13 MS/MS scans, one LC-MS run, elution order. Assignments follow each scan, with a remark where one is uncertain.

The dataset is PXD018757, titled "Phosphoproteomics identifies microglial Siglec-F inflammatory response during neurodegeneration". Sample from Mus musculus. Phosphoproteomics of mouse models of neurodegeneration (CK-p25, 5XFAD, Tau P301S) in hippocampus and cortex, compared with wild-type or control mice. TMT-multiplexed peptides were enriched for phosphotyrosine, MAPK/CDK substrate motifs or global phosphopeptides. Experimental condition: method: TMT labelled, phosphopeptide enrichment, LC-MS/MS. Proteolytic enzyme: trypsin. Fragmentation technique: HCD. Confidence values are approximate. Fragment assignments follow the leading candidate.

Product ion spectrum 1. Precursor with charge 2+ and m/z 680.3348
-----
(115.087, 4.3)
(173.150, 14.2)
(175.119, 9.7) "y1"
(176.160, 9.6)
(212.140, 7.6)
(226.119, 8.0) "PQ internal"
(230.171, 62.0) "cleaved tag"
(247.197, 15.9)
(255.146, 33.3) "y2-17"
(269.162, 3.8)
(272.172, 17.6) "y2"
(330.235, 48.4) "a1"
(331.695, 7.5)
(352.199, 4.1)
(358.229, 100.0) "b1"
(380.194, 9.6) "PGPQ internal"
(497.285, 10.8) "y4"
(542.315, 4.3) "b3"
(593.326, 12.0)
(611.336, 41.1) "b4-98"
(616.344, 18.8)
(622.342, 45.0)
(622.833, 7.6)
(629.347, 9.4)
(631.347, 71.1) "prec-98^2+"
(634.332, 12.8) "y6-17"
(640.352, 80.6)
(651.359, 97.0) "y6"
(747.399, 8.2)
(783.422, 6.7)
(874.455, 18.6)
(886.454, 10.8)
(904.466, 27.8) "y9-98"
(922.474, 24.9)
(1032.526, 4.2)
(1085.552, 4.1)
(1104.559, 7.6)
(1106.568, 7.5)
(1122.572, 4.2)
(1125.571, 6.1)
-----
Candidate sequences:
1) (tmt)-QPSS(ph)PGPQPR (confidence 98%)
Chemical formula: C52[13C]4H92N16[15N]O20P | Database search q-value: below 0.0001 | Protein match: Alpha-1-syntrophin (Snta1, Q61234) | Order taken from the database: P2-S3, P5-G6, P7-Q8

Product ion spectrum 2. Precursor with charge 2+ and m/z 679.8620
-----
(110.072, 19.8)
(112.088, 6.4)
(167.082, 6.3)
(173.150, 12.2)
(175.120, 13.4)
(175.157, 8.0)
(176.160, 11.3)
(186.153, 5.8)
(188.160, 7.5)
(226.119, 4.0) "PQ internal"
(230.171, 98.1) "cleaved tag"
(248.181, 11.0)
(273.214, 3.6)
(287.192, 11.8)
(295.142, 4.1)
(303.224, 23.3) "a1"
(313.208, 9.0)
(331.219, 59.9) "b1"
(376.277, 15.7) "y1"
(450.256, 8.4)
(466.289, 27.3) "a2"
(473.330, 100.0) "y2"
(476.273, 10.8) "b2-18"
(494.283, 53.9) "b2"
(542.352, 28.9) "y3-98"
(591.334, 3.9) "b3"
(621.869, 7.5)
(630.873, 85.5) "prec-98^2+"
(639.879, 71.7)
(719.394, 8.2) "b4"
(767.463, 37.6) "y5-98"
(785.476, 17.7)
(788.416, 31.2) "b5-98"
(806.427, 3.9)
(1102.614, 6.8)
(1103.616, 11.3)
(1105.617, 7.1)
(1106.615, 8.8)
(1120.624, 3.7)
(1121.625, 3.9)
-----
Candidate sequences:
1) (tmt)-TYPQS(ph)PK(tmt) (confidence 99%)
Chemical formula: C53[13C]8H98N11[15N]2O19P | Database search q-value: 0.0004 | Protein match: MAP7 domain-containing protein 2 (Map7d2, A2AG50) | Order taken from the database: none

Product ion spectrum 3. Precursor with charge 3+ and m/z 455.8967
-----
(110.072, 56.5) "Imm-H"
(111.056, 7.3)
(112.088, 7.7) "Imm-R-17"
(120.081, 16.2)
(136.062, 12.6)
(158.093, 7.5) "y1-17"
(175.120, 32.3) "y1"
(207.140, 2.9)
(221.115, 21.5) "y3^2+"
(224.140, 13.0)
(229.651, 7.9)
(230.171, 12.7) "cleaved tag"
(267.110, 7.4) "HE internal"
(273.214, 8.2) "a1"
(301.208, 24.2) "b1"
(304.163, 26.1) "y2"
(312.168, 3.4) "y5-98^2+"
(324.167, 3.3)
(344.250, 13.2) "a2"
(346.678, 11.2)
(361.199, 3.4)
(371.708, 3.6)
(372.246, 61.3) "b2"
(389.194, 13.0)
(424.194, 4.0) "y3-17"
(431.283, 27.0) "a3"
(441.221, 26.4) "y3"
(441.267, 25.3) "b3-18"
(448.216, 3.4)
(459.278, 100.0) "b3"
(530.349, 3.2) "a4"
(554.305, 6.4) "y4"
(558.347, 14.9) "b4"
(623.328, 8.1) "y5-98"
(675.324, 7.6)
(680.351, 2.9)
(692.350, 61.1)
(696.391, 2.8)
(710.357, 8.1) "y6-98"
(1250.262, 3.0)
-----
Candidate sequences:
1) (tmt)-AASVSS(ph)LHER (confidence 98%)
Chemical formula: C51[13C]4H94N16[15N]O21P | Protein match: Kinesin-like protein KIF1A (Kif1a, P33173) | Order taken from the database: S5-S6

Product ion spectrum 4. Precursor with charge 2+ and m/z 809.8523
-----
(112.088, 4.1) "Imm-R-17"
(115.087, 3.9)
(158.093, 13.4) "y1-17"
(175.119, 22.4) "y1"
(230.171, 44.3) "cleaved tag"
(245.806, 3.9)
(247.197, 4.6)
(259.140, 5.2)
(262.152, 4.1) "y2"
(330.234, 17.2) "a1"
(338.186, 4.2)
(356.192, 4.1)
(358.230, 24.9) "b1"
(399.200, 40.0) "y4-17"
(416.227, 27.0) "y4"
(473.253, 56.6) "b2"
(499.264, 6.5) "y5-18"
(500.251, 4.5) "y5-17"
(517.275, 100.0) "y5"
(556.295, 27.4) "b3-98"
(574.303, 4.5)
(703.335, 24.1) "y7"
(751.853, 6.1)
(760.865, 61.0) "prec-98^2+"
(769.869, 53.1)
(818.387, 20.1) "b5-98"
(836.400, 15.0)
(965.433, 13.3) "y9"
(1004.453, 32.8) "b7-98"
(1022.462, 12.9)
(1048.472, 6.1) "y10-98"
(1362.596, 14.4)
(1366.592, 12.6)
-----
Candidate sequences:
1) (tmt)-QDT(ph)FDADTPGSR (confidence 99%)
Chemical formula: C61[13C]4H101N17[15N]O28P | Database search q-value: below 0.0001 | Protein match: Voltage-dependent L-type calcium channel subunit beta-1 (Cacnb1, Q8R3Z5) | Order taken from the database: F4-D5, A6-D7, P9-G10

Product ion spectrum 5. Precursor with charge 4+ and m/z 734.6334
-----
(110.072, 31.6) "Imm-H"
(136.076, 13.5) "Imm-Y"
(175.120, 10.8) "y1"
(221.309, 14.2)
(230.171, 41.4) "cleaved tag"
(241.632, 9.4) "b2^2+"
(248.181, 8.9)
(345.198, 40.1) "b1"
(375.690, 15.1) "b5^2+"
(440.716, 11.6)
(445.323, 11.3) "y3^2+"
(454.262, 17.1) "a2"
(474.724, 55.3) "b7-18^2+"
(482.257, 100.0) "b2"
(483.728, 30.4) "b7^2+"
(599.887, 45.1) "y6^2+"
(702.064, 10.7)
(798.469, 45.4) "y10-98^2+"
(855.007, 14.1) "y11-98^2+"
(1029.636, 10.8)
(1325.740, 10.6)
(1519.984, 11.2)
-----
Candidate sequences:
1) (tmt)-DHPGNESYIAQES(ph)PPDK(tmt)K(tmt)R (confidence 98%)
Chemical formula: C116[13C]12H203N31[15N]3O42P | Protein match: Rho guanine nucleotide exchange factor 4 (Arhgef4, E9PYK8) | Order taken from the database: P3-N5, E6-S7, Y8-S13, P14-D16

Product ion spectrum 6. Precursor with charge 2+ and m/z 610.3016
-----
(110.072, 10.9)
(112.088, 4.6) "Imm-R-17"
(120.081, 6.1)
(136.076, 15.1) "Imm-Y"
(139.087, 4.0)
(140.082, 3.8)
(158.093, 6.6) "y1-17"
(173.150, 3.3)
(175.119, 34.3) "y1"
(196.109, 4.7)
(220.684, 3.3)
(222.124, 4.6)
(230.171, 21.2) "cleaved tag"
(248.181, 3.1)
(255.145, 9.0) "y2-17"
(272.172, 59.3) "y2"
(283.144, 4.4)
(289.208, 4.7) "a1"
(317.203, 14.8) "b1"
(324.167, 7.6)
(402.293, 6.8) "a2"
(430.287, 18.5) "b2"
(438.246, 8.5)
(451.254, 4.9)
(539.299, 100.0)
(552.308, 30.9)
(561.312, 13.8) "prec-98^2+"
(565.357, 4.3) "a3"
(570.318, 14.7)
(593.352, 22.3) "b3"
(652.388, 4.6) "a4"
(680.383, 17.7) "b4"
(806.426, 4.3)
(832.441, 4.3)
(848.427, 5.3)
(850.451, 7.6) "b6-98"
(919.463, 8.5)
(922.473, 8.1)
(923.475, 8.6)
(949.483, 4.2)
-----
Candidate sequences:
1) (tmt)-SLYSTS(ph)PR (confidence 95%)
Chemical formula: C47[13C]4H84N12[15N]O19P | Protein match: Glutamate receptor-interacting protein 1 (Grip1, Q925T6) | Order taken from the database: T5-S6

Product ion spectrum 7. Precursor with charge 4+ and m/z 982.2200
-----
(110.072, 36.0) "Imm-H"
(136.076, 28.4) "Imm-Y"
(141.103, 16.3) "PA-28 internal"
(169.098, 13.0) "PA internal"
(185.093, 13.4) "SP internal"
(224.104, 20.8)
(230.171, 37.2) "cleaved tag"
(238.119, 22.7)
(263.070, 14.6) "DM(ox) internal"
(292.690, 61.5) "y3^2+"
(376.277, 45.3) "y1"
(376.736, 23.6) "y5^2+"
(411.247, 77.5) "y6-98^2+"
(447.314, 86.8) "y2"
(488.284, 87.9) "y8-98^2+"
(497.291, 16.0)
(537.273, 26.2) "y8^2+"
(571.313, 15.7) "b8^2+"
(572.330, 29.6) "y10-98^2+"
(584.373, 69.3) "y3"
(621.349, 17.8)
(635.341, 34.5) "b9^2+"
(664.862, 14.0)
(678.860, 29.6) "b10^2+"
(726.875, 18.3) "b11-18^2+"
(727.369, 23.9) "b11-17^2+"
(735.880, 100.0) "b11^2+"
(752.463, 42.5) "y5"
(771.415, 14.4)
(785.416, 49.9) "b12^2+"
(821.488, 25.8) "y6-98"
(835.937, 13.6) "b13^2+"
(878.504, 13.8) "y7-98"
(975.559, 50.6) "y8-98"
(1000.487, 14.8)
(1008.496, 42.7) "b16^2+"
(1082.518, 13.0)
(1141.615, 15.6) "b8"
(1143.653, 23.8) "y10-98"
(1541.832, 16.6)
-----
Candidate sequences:
1) (tmt)-NRPETSLNQSNVTTEDM(ox)YTNGSPAPGS(ph)PAHAK(tmt) (confidence 90%)
Chemical formula: C155[13C]8H260N45[15N]2O61PS | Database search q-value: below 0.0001 | Protein match: 55 kDa erythrocyte membrane protein (Mpp1, P70290) | Order taken from the database: N1-N8, T14-D16, M17-A24, P25-S27, P28-A29

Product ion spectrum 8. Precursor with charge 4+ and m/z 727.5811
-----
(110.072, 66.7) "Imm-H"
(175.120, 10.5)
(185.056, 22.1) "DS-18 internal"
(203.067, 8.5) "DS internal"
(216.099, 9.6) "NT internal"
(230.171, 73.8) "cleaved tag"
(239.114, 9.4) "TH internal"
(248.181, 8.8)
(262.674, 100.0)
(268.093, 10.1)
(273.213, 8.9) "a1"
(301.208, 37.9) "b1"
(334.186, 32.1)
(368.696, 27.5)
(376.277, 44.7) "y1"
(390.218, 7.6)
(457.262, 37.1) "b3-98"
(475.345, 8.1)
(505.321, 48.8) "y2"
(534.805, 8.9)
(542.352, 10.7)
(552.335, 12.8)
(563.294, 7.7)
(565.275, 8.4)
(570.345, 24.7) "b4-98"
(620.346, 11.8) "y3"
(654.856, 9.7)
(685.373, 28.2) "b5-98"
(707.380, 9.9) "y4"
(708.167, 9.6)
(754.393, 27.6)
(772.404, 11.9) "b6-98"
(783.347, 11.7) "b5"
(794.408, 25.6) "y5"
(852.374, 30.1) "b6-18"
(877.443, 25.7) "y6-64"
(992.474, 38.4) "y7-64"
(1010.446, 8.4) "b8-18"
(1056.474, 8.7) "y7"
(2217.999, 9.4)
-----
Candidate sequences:
1) (tmt)-ASS(ph)IDSASNTELQTHDM(ox)SSDEK(tmt) (confidence 65%)
2) (tmt)-AS(ph)SIDSASNTELQTHDM(ox)SSDEK(tmt) (confidence 30%)
Localization is not certain.
Protein match: Lipopolysaccharide-responsive and beige-like anchor protein (Lrba, Q9ESE1)

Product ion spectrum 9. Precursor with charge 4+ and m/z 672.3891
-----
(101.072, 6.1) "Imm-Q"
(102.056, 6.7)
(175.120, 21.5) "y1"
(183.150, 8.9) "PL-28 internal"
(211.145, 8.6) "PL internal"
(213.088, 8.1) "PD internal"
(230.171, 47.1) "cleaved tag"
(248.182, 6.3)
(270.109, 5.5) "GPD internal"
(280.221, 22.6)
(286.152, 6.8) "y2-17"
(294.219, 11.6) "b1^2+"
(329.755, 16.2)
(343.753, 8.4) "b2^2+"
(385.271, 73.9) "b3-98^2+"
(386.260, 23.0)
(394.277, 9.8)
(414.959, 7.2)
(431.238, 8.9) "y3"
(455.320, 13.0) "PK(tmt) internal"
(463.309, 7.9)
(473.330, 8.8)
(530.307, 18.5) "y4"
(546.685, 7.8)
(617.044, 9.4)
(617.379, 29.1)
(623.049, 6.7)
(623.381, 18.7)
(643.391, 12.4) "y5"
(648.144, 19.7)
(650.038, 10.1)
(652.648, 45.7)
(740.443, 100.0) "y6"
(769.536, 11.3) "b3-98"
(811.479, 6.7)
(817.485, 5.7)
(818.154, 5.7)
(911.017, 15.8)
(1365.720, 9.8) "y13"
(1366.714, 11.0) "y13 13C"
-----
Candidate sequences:
1) (tmt)-K(tmt)VT(ph)PK(tmt)PASTGPDPLVQQR (confidence 95%)
Chemical formula: C108[13C]12H204N28[15N]3O35P | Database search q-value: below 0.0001 | Protein match: Cyclin-dependent kinase 5 activator 2 (Cdk5r2, O35926) | Order taken from the database: T3-K5, P6-D12

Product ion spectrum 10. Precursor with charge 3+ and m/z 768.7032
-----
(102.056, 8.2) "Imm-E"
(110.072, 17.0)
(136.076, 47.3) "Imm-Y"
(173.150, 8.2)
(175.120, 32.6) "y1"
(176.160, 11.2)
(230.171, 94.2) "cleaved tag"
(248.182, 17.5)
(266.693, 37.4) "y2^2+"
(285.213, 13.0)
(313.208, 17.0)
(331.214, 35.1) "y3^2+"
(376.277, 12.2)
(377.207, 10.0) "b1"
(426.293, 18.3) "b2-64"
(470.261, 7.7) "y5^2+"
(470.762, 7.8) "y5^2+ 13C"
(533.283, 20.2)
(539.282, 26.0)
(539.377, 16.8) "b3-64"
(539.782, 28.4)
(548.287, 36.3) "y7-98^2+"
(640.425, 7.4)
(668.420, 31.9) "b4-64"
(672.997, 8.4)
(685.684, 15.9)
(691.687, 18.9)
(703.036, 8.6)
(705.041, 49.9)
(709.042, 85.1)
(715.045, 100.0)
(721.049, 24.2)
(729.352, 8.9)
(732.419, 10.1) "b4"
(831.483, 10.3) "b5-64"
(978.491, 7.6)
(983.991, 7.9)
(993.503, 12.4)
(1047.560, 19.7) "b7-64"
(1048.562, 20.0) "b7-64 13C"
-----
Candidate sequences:
1) (tmt)-M(ox)LLEYTDSS(ph)YDEK(tmt)R (confidence 45%)
2) (tmt)-M(ox)LLEYTDS(ph)SYDEK(tmt)R (confidence 35%)
3) (tmt)-M(ox)LLEY(ph)TDSSYDEK(tmt)R (confidence 10%)
Localization is not certain.
Protein match: Glutathione S-transferase Mu 1 (Gstm1, P10649)

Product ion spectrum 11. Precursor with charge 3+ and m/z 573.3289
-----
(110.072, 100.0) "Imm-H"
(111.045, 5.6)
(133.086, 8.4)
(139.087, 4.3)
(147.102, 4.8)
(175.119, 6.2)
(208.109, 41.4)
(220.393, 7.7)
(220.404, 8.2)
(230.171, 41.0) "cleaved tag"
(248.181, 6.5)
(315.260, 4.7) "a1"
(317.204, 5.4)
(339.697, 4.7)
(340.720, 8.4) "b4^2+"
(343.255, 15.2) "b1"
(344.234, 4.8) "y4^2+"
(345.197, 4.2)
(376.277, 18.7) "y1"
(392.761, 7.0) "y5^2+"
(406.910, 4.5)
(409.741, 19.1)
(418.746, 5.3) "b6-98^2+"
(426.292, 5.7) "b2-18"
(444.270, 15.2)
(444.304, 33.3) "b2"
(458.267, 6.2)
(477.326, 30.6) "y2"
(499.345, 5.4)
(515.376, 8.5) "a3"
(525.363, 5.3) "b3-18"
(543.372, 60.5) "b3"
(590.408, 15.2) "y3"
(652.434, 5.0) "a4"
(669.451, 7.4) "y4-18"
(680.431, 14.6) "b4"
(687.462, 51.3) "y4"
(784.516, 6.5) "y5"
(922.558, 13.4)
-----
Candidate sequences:
1) (tmt)-ITVHSS(ph)PPLTK(tmt) (confidence 80%)
2) (tmt)-ITVHS(ph)SPPLTK(tmt) (confidence 20%)
Localization is not certain.
Protein match: Probable JmjC domain-containing histone demethylation protein 2C (Jmjd1c, Q69ZK6)

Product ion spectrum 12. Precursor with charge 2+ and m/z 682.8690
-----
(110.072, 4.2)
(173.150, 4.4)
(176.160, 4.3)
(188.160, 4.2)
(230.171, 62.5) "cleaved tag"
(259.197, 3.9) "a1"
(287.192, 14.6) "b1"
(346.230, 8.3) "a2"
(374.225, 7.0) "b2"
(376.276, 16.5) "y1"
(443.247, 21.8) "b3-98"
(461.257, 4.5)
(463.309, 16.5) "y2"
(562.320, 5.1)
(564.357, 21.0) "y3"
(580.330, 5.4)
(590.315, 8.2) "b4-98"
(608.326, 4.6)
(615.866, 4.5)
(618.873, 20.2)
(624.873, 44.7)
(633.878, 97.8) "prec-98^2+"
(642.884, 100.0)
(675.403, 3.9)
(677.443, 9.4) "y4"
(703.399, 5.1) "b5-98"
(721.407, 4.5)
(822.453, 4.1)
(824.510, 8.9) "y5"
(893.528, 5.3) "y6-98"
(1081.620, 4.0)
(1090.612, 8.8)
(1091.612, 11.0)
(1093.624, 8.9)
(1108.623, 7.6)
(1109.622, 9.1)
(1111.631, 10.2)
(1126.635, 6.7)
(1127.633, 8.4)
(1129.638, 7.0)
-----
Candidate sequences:
1) (tmt)-GSS(ph)FLTSK(tmt) (confidence 98%)
Chemical formula: C52[13C]8H100N11[15N]2O20P | Protein match: DmX-like protein 1 (Dmxl1, Q6PNC0) | Order taken from the database: none

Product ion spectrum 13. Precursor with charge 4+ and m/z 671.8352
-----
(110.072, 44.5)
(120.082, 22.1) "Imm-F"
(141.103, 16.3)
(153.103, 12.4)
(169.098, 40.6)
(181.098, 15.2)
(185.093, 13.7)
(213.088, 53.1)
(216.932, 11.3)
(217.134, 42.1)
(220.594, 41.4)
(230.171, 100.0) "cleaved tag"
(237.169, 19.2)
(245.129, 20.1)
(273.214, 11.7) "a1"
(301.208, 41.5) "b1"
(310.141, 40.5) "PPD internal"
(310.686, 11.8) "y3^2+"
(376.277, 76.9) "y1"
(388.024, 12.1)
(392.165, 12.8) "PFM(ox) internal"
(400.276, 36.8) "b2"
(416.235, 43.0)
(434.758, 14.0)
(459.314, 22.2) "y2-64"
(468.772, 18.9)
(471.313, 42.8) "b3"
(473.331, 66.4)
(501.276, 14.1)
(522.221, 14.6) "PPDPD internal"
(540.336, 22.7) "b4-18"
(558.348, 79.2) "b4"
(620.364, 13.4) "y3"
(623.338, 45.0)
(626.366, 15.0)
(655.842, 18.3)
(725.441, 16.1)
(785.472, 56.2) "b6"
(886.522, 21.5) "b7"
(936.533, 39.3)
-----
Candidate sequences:
1) (tmt)-AVASLNTPFM(ox)PPDPDVS(ph)PM(ox)K(tmt) (confidence 70%)
2) (tmt)-AVASLNT(ph)PFM(ox)PPDPDVSPM(ox)K(tmt) (confidence 20%)
Localization is not certain.
Protein match: Bifunctional epoxide hydrolase 2 (Ephx2, P34914)